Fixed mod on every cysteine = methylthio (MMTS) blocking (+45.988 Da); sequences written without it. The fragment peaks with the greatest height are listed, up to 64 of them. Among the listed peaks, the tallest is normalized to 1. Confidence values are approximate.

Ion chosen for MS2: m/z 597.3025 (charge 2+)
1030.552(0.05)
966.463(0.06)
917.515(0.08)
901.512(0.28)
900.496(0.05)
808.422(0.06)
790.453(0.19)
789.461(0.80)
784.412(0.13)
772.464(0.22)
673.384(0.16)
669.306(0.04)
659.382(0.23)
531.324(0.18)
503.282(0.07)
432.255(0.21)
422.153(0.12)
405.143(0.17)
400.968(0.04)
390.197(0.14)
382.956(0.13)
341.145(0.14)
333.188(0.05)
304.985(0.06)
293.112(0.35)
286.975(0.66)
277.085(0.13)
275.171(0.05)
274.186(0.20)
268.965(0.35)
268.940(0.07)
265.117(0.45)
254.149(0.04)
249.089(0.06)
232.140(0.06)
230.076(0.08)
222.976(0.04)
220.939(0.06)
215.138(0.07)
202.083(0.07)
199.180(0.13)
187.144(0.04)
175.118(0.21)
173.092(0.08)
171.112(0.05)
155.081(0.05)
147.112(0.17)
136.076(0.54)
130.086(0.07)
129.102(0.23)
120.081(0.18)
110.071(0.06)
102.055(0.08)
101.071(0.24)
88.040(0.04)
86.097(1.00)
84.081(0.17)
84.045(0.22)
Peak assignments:
y1 +R 175.118
y3 +GT 333.188
y4 +V 432.255
y7 +PFL 789.461
y8 +Q 917.515
b2 +M[Oxidation]E 277.085
b3 +Q 405.143
y8-NH3 900.496
b3-CH4SO 341.145
a2 249.089
Imm-E-H2O 84.045
Imm-L/I 86.097
Imm-Q 101.071
Imm-E 102.055
Imm-F 120.081
Peptide candidates:
* M[Oxidation]EQPFLVGTR (confidence 99%)
Modifications: oxidation on M1
Formula: C52H84N14O16S
Theoretical neutral mass: 1192.5910 Da
Matched intensity: 36%
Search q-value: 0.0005
Protein's organism: Saccharomyces cerevisiae

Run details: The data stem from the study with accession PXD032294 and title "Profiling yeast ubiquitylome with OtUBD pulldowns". Origin (species): Saccharomyces cerevisiae. Yeast grown in YPD to mid-log phase and lysed by cryogrinding with NEM. Lysate was native or urea-denatured, then pulled down with OtUBD or control resin and eluted with glycine pH 2.5. Proteins were MMTS-alkylated, trypsin-digested and analysed by LC-MS/MS on a Q Exactive. Proteins were cut into peptides with trypsin. Data acquired on Q Exactive.